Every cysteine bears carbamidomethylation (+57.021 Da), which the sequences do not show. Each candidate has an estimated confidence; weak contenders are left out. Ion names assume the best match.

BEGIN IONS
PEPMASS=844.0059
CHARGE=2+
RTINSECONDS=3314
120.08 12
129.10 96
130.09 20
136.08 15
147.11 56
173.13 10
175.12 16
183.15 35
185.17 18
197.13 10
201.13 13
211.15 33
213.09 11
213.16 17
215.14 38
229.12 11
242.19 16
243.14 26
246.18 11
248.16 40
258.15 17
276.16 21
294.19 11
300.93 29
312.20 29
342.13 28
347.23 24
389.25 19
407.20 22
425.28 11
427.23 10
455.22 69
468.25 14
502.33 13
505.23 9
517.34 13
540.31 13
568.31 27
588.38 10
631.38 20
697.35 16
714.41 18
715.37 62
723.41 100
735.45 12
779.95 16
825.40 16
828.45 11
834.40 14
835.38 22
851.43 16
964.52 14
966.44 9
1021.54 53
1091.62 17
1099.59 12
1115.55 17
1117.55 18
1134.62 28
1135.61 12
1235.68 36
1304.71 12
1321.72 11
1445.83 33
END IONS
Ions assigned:
147.11 → y_1+ +K
248.16 → y_2+ +T
347.23 → y_3+ +V
517.34 → y_5+ +GI
588.38 → y_6+ +A
735.45 → y_7+ +F
964.52 → y_9+ +ND
1021.54 → y_10+ +G
1134.62 → y_11+ +L
1235.68 → y_12+ +T
1445.83 → y_14+ +PL
723.41 → y_14++
779.95 → y_15++ +L
242.19 → b_2+ +KL
129.10 → y_1-H2O+
130.09 → y_1-NH3+
714.41 → y_14-H2O++
294.19 → internal-PLT-H2O
312.20 → internal-PLT
425.28 → internal-LPLT
120.08 → imm(F)
Proposed sequence: KLPLTLGNDFAGIVTK
Posterior probability: 0.99
Formula: C78H131N19O22 | Theoretical neutral mass: 1685.9716 Da | Bond coverage: 12 of 15 | Observed mass: 1685.997 Da | Order taken from the database: P3-L4, N8-D9, G12-I13

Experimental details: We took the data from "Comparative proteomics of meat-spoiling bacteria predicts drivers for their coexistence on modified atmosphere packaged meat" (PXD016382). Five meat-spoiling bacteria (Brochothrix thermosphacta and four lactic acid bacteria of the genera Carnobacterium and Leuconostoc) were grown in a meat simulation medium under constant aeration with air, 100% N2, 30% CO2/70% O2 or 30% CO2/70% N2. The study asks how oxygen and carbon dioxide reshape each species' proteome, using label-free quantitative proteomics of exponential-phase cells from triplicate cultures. Sample details: material: bacterial cells; medium: meat simulation medium; time: exponential growth phase. Proteins were proteolysed with trypsin. MS instrument: Q Exactive HF-X | fragmentation: HCD.